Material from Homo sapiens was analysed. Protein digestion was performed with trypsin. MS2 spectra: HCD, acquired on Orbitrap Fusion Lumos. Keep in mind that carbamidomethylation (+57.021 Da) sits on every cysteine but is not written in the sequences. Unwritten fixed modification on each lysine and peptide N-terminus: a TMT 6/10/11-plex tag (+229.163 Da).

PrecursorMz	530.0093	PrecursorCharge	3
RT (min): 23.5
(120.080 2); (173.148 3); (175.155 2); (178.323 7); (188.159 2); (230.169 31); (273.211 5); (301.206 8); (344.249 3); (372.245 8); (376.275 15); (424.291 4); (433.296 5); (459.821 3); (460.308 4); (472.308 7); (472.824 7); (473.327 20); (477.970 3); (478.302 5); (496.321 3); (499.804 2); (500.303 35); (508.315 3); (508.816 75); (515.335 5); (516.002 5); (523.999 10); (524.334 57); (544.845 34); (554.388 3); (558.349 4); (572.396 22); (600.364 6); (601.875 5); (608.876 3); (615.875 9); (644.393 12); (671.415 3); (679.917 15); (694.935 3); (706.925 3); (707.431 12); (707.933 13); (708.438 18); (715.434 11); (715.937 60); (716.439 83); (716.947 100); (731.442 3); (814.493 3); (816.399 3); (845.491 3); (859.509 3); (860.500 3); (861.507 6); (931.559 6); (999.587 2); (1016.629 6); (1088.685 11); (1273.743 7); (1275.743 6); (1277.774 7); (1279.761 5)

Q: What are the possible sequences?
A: RKGTDVPK
Confidence: 0.99

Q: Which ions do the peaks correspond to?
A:
cleaved tag 230.169
y1 376.275
y2 473.327
b5-17(2+) 500.303
b5(2+) 508.816
prec-17(3+) 524.334
y3-18 554.388
b6(2+) 558.349
y3 572.396
y7(2+) 601.875
y6 845.491
b5 1016.629

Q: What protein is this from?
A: Annexin A2 (ANXA2, P07355), residues 205 to 212; number of other genes with the same peptide: 1.

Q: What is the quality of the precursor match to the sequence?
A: Error -1.0 ppm vs. calculated m/z 530.0098.

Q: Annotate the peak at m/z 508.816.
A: For m/z 508.816, the assignment is b5(2+): the first 5 residues (RKGTD), charge 2+.

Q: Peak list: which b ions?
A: b5 and b6.